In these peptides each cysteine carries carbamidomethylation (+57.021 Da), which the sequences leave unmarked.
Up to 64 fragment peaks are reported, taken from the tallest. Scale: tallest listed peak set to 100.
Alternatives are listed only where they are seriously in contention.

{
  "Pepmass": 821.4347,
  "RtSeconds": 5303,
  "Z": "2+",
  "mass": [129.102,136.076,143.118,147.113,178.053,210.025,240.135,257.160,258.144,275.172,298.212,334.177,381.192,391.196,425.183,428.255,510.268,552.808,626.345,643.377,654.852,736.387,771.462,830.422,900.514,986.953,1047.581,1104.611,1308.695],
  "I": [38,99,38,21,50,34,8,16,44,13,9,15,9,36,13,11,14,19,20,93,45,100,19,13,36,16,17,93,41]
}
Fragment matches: 147.113 y1 +K | 275.172 y2 +Q | 643.377 y6 | 771.462 y7 +K | 900.514 y8 +E | 1047.581 y9 +F | 1104.611 y10 +G | 552.808 y10^2 | 626.345 y11^2 +F | 1308.695 y12 +G | 654.852 y12^2 | 736.387 y13^2 +Y | 334.177 b3 +GIY | 391.196 b4 +G | 129.102 y1-18 | 257.160 y2-18 | 258.144 y2-17 | 143.118 a2 | 425.183 internal-YGFG | 136.076 Y immonium
Best candidate: GIYGFGFEKPSAIQK
Confidence: 99%
Modified residues: none
Chemical formula: C78H116N18O21
Precursor mass error: -0.8 ppm
Bond coverage: 10 of 14
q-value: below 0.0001

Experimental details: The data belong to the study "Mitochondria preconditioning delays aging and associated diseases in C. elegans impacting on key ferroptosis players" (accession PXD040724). The material is from Caenorhabditis elegans. Sample conditions: material: whole worms; extract: tryptic digest of worm lysate. enzyme=trypsin. The instrument used was Q Exactive.